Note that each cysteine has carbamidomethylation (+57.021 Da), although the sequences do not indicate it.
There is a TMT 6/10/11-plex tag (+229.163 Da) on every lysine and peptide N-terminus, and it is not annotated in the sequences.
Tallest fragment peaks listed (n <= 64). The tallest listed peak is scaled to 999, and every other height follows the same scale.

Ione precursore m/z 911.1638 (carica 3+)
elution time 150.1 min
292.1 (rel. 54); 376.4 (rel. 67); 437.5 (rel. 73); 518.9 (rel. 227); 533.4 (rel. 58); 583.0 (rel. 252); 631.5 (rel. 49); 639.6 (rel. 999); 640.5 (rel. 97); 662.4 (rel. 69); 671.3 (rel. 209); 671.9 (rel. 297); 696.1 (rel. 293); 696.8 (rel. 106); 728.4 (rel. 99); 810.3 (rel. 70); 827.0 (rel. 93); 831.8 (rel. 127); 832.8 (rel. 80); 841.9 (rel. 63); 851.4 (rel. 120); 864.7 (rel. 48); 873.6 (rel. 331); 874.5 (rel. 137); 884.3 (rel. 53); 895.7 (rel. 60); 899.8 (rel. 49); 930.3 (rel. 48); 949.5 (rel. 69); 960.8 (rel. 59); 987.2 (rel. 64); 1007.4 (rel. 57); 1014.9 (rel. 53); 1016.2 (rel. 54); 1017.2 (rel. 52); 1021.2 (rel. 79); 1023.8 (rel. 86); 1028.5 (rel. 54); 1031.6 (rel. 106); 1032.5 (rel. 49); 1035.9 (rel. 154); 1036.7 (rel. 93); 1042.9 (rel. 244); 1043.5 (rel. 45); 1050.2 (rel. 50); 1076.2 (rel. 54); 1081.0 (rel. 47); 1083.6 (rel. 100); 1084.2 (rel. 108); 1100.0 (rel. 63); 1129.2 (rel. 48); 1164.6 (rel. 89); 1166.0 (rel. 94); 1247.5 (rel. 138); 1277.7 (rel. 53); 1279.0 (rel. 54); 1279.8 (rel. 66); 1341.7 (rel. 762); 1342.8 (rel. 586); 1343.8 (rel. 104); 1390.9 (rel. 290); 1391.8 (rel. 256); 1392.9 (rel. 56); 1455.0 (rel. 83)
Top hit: AWSSIVYQLIPNVQQLEMNLR
Chance of being right: 90%
Modified residues: only the fixed ones; Theoretical neutral mass: 2730.4730 Da
Ion assignments: {"518.9": "b7^2", "533.4": "y4", "583.0": "b8^2", "639.6": "b9^2", "662.4": "y5", "671.3": "y11^2", "696.1": "b10^2", "851.4": "b13^2", "873.6": "b6", "874.5": "b6 M+1", "930.3": "y15^2", "1031.6": "y8", "1032.5": "y8 M+1", "1035.9": "b16^2 or y17^2", "1164.6": "b8", "1166.0": "b18^2", "1277.7": "b9", "1341.7": "y11", "1342.8": "y11 M+1", "1390.9": "b10", "1391.8": "b10 M+1", "1455.0": "y12"}

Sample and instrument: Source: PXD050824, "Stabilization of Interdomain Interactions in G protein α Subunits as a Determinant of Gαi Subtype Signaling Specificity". The sample comes from Homo sapiens. Digestion enzyme: trypsin. Data were collected with CID fragmentation on Orbitrap Fusion. MS2 resolution: low (0.5 m/z tolerance).